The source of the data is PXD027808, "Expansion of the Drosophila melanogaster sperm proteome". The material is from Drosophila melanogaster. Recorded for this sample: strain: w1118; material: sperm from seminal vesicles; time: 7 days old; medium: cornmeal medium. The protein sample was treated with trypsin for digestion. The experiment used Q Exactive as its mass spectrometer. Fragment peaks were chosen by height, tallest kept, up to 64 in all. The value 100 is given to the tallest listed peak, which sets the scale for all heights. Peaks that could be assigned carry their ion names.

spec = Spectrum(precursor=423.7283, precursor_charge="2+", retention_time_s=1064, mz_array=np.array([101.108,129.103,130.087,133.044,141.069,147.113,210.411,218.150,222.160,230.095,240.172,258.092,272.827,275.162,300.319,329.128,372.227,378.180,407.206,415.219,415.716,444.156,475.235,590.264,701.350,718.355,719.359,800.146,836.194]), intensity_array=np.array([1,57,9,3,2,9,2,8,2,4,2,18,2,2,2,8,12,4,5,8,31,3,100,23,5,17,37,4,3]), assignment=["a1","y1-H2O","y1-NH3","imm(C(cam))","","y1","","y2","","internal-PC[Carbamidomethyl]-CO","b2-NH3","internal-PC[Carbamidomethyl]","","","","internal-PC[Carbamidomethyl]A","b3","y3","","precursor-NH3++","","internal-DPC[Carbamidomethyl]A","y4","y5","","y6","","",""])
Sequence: KKDPC[Carbamidomethyl]AK
Est. probability: 99%
Chemical formula: C35H63N11O11S | Intensity explained: 75% | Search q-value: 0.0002